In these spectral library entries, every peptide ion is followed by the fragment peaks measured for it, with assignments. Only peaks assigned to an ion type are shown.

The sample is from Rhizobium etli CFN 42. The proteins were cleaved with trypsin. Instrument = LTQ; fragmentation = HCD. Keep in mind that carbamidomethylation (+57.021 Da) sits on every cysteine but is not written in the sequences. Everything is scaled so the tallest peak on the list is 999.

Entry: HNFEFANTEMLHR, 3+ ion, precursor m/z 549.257
mz 110.072 intensity 564 imm. H
mz 120.081 intensity 479 imm. F
mz 175.119 intensity 566 y1
mz 252.110 intensity 381 b2
mz 312.178 intensity 328 y2
mz 393.701 intensity 129 y6(2+)
mz 399.178 intensity 150 b3
mz 425.263 intensity 489 y3
mz 472.208 intensity 103 b8-18(2+)
mz 528.221 intensity 671 b4
mz 537.225 intensity 89 b9-17(2+)
mz 543.585 intensity 124 precursor-17(3+)
mz 543.917 intensity 173 precursor-17(3+) 13C
mz 556.303 intensity 999 y4
mz 647.295 intensity 113 a5
mz 667.337 intensity 104 y5-18
mz 675.290 intensity 742 b5
mz 685.346 intensity 624 y5
mz 718.327 intensity 89 a6
mz 746.327 intensity 549 b6
mz 786.394 intensity 483 y6
mz 860.370 intensity 295 b7
mz 882.431 intensity 85 y7-18
mz 883.415 intensity 178 y7-17
mz 900.438 intensity 374 y7
mz 954.451 intensity 110 y8-17
mz 971.478 intensity 114 y8
Confidence: 99%

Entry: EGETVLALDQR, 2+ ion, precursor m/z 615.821
mz 169.061 intensity 91 b2-18
mz 175.120 intensity 326 y1
mz 187.072 intensity 79 b2
mz 298.104 intensity 99 b3-18
mz 303.178 intensity 557 y2
mz 316.115 intensity 81 b3
mz 399.152 intensity 223 b4-18
mz 418.206 intensity 126 y3
mz 498.221 intensity 149 b5-18
mz 531.291 intensity 220 y4
mz 602.327 intensity 588 y5
mz 715.412 intensity 999 y6
mz 814.481 intensity 239 y7
mz 915.530 intensity 259 y8
Confidence: 99%

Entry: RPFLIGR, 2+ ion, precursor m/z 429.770
mz 112.087 intensity 136 imm. R-17
mz 120.081 intensity 165 imm. F
mz 157.109 intensity 315 y1-18
mz 158.093 intensity 212 y1-17
mz 175.119 intensity 791 y1
mz 215.115 intensity 150 y2-17
mz 232.141 intensity 101 y2
mz 345.226 intensity 123 y3
mz 351.719 intensity 188 y6(2+)
mz 358.214 intensity 67 int. PFL
mz 420.765 intensity 277 precursor-18(2+)
mz 421.257 intensity 999 precursor-17(2+)
mz 458.309 intensity 122 y4
mz 497.290 intensity 60 b4-17
mz 514.315 intensity 211 b4
mz 599.405 intensity 126 a5
mz 605.378 intensity 215 y5
mz 627.400 intensity 157 b5
mz 667.391 intensity 87 b6-17
mz 684.421 intensity 167 b6
mz 685.411 intensity 80 y6-17
mz 702.431 intensity 951 y6
Confidence: 99%

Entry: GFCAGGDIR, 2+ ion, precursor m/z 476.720
mz 120.081 intensity 245 imm. F
mz 133.043 intensity 485 imm. C(cam)
mz 158.093 intensity 46 y1-17
mz 175.119 intensity 341 y1
mz 177.103 intensity 696 a2
mz 204.081 intensity 191 int. CA-28
mz 205.098 intensity 132 b2
mz 232.076 intensity 105 int. CA
mz 271.177 intensity 43 y2-17
mz 288.204 intensity 999 y2
mz 289.097 intensity 26 int. CAG
mz 337.134 intensity 26 a3
mz 365.129 intensity 162 b3
mz 365.669 intensity 59 y7-18(2+)
mz 374.675 intensity 105 y7(2+)
mz 460.253 intensity 69 y4
mz 517.274 intensity 793 y5
mz 588.311 intensity 830 y6
mz 731.318 intensity 54 y7-17
mz 748.342 intensity 730 y7
Confidence: 99%